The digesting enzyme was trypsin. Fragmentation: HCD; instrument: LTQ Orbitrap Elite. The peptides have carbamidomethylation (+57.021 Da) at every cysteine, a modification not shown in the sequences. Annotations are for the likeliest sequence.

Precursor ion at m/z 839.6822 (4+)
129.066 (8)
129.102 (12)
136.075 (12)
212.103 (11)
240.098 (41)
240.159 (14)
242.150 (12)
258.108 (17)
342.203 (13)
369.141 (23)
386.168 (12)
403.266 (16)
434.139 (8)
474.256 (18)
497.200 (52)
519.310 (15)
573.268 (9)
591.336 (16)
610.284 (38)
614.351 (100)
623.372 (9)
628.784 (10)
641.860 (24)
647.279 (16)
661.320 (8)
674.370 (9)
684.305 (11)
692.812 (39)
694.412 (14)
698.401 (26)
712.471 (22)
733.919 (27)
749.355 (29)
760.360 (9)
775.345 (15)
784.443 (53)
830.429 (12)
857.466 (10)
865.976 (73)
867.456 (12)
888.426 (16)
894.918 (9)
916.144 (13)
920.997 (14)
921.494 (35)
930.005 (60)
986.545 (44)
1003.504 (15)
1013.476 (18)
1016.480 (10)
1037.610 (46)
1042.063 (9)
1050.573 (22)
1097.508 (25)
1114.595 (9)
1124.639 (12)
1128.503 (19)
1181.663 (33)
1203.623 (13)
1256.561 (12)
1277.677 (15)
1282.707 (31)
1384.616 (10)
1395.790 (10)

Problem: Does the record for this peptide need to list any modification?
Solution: Yes. Present: cyclisation to pyroglutamate on the N-terminus and oxidation on M8.

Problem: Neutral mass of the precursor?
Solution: 3354.700 Da; that is (m/z − 1.00728) times 4.

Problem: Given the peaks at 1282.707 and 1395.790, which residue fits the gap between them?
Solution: The peaks are 113.083 apart, matching leucine or isoleucine (L/I) with residue mass 113.084.

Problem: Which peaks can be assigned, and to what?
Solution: y3 +QKK at 403.27; y6 +PLV at 712.47; y9 +PNN at 1037.61; y9(2+) at 519.31; y10 +S at 1124.64; y11 +G at 1181.66; y11(2+) at 591.34; y12 +T at 1282.71; y12(2+) at 641.86; y13 +L at 1395.79; y13(2+) at 698.40; y14(2+) +A at 733.92; y15(2+) +T at 784.44; y16(2+) +Y at 865.98; y17(2+) +Q at 930.01; y18(2+) +L at 986.55; y19(2+) +Q at 1050.57; y20(2+) +Q at 1114.60; y24(3+) at 916.14; b2 +(pyro)-QQ at 240.10; b3 +E at 369.14; b4 +Q at 497.20; b5 +L at 610.28; b8 +KQM(ox) at 1013.48; b9 +D at 1128.50; b10 +Q at 1256.56; b10(2+) at 628.78; b11 +Q at 1384.62; b11(2+) at 692.81; b12(2+) +L at 749.36; b14(2+) +QY at 894.92; y1-H2O at 129.10; y16-NH3(2+) at 857.47; y17-H2O(2+) at 921.00; y17-NH3(2+) at 921.49; y19-NH3(2+) at 1042.06; b11-NH3(2+) at 684.31; a2 at 212.10; internal-QL at 242.15; internal-QE at 258.11; internal-QEQ at 386.17; immonium Y at 136.08

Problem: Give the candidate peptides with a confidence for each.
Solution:
#1 (pyro)-QQEQLKQM(ox)DQQLQYTALTGSPNNPLVQKK	near certain, 99%

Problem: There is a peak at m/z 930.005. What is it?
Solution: For m/z 930.005, the assignment is y17(2+): the last 17 residues (QYTALTGSPNNPLVQKK), charge 2+.

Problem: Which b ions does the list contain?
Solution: b2, b3, b4, b5, b8, b9, b10, b11, b12 and b14.

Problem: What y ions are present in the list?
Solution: y3, y6, y9, y10, y11, y12, y13, y14, y15, y16, y17, y18, y19, y20 and y24.

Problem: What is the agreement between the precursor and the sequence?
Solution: We calculate m/z 839.6792, so the error is +3.5 ppm.